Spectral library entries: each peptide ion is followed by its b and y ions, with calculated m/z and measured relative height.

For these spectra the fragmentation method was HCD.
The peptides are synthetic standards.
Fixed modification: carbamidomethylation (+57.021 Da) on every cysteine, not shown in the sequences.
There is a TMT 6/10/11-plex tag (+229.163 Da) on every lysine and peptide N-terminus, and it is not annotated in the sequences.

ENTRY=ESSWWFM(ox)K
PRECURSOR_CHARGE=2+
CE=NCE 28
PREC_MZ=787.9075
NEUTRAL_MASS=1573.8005
(719.356,100) = b4
(905.435,99) = b5
(359.213,86) = b1
(533.277,86) = b3
(376.276,74) = y1
(1052.504,65) = b6
(446.245,44) = b2
(670.380,26) = y3
(856.459,24) = y4
(523.311,20) = y2
(1216.602,18) = y7
(1042.538,10) = y5
(1129.570,9) = y6
(1199.539,9) = b7
//

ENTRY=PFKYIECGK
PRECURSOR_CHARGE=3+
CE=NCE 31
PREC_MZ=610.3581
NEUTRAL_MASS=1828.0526
(554.352,100) = b5++
(618.873,90) = b6++
(722.370,89) = y4
(497.810,73) = b4++
(593.328,70) = y3
(416.278,41) = b3++
(835.455,39) = y5
(433.297,31) = y2
(698.889,26) = b7++
(998.518,23) = y6
(376.276,18) = y1
(678.391,18) = y7++
(751.926,16) = y8++
(727.399,9) = b8++
(474.291,7) = b2
(297.168,6) = y3++
(994.613,5) = b4
(1236.739,5) = b6
(1107.697,4) = b5
//

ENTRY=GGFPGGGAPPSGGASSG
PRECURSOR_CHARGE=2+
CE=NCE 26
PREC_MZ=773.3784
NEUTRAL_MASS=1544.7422
(830.436,100) = b8
(716.321,64) = y9
(491.282,14) = b3
(759.399,6) = b7
(1111.573,4) = b11
(250.103,3) = y3
(619.268,3) = y8
(702.377,3) = b6
(927.489,3) = b9
(1055.475,3) = y14
(1296.653,3) = b14
(435.183,2) = y6
(645.356,2) = b5
(1168.595,2) = b12
(1225.616,2) = b13
(163.071,1) = y2
(378.162,1) = y5
//

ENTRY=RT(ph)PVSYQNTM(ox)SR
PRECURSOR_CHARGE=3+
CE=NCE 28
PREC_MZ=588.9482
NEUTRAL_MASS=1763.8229
(284.146,100) = b2++
(599.780,88) = y10++
(382.207,36) = b4++
(1002.431,34) = y8
(1198.552,26) = y10
(567.285,19) = b2
(915.399,16) = y7
(571.284,13) = b7++
(752.336,11) = y6
(624.277,10) = y5
(425.723,9) = b5++
(175.119,3) = y1
(510.234,3) = y4
(628.305,3) = b8++
(193.639,2) = b1++
(262.151,2) = y2
(458.203,2) = y7++
(501.719,2) = y8++
(507.255,2) = b6++
(1101.499,2) = y9
(376.671,1) = y6++
(409.186,1) = y3
//

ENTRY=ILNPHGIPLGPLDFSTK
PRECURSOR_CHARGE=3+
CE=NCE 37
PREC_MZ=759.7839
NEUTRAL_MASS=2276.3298
(431.261,100) = b6++
(570.381,45) = b3
(402.750,27) = b5++
(487.803,27) = b7++
(711.424,25) = y4
(564.355,21) = y3
(861.514,17) = b6
(826.451,16) = y5
(1093.609,16) = y8
(1303.746,15) = y10
(477.323,11) = y2
(974.598,11) = b7
(1036.588,11) = y7
(376.276,10) = y1
(652.377,8) = y10++
(456.338,7) = b2
(804.493,6) = b5
(343.254,5) = b1
(667.434,5) = b4
(518.797,4) = y7++
(547.308,4) = y8++
(939.535,4) = y6
(536.329,3) = b8++
(1206.693,3) = y9
(592.871,2) = b9++
(621.382,2) = b10++
(783.964,1) = b13++
//

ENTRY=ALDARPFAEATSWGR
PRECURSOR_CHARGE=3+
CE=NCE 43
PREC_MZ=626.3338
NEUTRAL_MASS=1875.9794
(529.318,100) = b3
(674.841,42) = y12++
(175.119,34) = y1
(301.207,30) = b1
(1121.537,29) = y10
(414.291,22) = b2
(677.337,19) = y6
(877.416,16) = y8
(600.832,12) = b9++
(600.355,11) = b4
(806.379,10) = y7
(378.732,9) = b5++
(505.252,9) = y4
(232.140,8) = y2
(418.220,8) = y3
(606.299,7) = y5
(1024.485,7) = y9
(536.311,4) = b8++
(561.272,4) = y10++
(636.351,4) = b10++
(686.875,3) = b11++
(730.391,3) = b12++
(500.793,2) = b7++
(851.941,2) = b14++
(732.355,1) = y13++
//